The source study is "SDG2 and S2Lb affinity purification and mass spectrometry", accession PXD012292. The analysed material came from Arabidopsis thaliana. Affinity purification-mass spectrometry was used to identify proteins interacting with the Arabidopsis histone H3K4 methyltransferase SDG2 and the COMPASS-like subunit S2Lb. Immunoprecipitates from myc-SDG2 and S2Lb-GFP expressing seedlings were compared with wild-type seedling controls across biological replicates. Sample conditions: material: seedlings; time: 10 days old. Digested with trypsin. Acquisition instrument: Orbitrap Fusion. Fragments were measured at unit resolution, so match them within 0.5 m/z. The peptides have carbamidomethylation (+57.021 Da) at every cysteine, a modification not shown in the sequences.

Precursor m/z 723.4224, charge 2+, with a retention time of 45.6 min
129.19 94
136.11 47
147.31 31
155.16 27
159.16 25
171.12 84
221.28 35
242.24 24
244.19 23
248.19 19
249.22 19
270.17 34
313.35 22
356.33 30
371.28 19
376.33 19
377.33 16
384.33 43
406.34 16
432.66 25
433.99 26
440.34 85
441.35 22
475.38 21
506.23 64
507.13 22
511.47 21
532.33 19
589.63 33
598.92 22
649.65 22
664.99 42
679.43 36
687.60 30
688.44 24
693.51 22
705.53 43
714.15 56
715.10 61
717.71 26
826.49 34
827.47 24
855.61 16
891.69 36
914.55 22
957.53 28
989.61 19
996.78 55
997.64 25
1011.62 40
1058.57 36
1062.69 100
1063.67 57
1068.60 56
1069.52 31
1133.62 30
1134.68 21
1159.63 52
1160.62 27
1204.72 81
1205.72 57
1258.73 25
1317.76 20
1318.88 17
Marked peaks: 147.31 y1 +K, 248.19 y2 +T, 376.33 y3 +Q, 475.38 y4 +V, 687.60 y6 +LV, 1062.69 y9 +PYD, 1133.62 y10 +A, 1204.72 y11 +A, 1317.76 y12 +I, 242.24 b2 +KI, 313.35 b3 +A, 384.33 b4 +A, 129.19 y1-18, 855.61 b8-17, 356.33 a4, 714.15 p-18^2, 136.11 imm Y, 1063.67 y9 iso1, 1134.68 y10 iso1, 1205.72 y11 iso1, 1318.88 y12 iso1
Top candidate: KIAAPYDLVVQTK
Est. probability: 99%
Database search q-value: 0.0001
Residues the ladder does not order: P5-D7, L8-V9